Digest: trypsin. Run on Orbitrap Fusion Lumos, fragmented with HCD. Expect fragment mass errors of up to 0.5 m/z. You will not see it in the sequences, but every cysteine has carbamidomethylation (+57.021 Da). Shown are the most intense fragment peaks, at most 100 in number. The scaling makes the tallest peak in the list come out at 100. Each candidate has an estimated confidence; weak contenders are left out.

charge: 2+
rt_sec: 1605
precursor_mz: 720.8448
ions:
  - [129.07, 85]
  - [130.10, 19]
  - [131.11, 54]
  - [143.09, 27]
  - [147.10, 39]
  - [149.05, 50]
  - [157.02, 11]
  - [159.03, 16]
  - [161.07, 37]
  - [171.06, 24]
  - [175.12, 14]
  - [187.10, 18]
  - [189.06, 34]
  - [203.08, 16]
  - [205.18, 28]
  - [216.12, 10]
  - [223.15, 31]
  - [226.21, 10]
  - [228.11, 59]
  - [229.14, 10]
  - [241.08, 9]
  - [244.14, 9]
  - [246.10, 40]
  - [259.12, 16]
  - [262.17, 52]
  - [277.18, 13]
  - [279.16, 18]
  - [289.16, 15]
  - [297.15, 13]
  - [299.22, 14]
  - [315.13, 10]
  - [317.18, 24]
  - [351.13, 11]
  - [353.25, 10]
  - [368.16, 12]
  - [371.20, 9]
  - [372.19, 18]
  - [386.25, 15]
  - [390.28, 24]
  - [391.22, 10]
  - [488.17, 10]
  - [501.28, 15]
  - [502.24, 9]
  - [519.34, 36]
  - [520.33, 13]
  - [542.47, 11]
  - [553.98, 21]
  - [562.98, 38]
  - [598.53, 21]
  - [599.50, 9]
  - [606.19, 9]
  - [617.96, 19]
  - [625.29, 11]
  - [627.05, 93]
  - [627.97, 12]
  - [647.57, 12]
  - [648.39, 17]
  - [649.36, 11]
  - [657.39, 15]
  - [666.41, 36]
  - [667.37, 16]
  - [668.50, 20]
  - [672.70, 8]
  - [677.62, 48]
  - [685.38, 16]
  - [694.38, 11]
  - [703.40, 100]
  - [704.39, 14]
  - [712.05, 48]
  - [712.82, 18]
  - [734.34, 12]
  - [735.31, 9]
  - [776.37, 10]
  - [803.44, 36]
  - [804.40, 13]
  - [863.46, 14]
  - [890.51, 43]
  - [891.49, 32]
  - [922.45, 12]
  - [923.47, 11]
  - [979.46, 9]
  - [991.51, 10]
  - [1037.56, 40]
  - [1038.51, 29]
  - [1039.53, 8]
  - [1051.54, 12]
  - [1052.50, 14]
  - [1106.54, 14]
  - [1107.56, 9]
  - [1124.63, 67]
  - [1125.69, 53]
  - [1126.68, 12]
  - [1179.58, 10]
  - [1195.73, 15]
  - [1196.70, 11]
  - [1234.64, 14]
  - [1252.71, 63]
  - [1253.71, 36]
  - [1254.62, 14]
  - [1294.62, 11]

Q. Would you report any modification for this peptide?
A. The answer is no.

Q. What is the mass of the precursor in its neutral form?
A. 1439.675 Da, calculated as (m/z − 1.00728) × 2.

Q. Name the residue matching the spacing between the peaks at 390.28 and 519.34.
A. A gap of 129.06 fits glutamate (E), residue mass 129.04.

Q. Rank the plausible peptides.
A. STGASFSHFEKDK (0.99)

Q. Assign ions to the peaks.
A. 147.10 (y1), 262.17 (y2), 390.28 (y3), 519.34 (y4), 666.41 (y5), 803.44 (y6), 890.51 (y7), 1037.56 (y8), 1124.63 (y9), 562.98 (y9^2), 1195.73 (y10), 598.53 (y10^2), 1252.71 (y11), 627.05 (y11^2), 677.62 (y12^2), 189.06 (b2), 246.10 (b3), 317.18 (b4), 922.45 (b9), 1051.54 (b10), 1179.58 (b11), 1294.62 (b12), 129.07 (y1-H2O), 244.14 (y2-H2O), 501.28 (y4-H2O), 648.39 (y5-H2O), 1106.54 (y9-H2O), 1234.64 (y11-H2O), 171.06 (b2-H2O), 228.11 (b3-H2O), 299.22 (b4-H2O), 386.25 (b5-H2O), 161.07 (a2), 289.16 (a4), 712.05 (parent-H2O^2), 520.33 (y4 M+1), 667.37 (y5 M+1), 804.40 (y6 M+1), 1038.51 (y8 M+1), 1125.69 (y9 M+1), 1196.70 (y10 M+1), 1253.71 (y11 M+1)

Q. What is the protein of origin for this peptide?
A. Mitochondrial processing peptidase alpha subunit, putative (Tb11.02.1480, Q386B6), residues 125 to 137.